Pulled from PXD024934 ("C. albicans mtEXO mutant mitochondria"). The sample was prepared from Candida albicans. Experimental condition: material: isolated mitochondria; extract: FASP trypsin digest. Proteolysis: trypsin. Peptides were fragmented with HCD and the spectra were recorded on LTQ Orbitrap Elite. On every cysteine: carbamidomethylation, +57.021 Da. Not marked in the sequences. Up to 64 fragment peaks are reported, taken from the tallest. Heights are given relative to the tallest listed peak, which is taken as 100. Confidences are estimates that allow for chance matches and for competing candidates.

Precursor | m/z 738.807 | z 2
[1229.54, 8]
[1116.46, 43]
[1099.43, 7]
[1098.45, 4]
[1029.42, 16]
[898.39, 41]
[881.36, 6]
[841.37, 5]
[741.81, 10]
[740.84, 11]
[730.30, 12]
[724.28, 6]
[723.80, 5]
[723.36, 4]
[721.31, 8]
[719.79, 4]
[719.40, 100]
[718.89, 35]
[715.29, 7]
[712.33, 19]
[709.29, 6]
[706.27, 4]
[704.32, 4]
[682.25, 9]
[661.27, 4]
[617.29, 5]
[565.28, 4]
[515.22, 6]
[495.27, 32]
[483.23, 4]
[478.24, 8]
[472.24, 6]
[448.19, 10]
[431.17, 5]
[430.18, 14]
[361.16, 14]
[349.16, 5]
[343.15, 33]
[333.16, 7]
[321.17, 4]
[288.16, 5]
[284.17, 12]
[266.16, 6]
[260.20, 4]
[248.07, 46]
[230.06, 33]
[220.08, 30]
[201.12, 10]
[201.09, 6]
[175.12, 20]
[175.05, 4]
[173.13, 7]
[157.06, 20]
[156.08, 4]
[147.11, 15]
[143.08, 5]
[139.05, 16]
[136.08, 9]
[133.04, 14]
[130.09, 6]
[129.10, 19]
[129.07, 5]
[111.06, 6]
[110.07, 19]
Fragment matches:
| m/z | ion |
|---|---|
| 147.11 | y1 |
| 284.17 | y2 |
| 495.27 | y4 |
| 712.33 | y6 |
| 841.37 | y7 |
| 898.39 | y8 |
| 1029.42 | y9 |
| 515.22 | y9^2 |
| 1116.46 | y10 |
| 1229.54 | y11 |
| 248.07 | b2 |
| 361.16 | b3 |
| 448.19 | b4 |
| 129.10 | y1-H2O |
| 130.09 | y1-NH3 |
| 266.16 | y2-H2O |
| 478.24 | y4-NH3 |
| 881.36 | y8-NH3 |
| 1098.45 | y10-H2O |
| 1099.43 | y10-NH3 |
| 230.06 | b2-H2O |
| 343.15 | b3-H2O |
| 430.18 | b4-H2O |
| 133.04 | a1 |
| 220.08 | a2 |
| 333.16 | a3 |
| 730.30 | prec-NH3^2 |
| 173.13 | int(SI-CO) |
| 201.12 | int(SI) |
| 288.16 | int(SIS) |
| 349.16 | int(PNH) |
| 110.07 | imm(H) |
First choice: CSISMGEGCPNHK [99%]
PTMs: only the fixed ones
Calculated monoisotopic mass: 1475.5956 Da
Intensity explained: 60%
Bonds covered: 9 of 12
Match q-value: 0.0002
Order taken from the database: C1-S2, G8-C9, P10-N11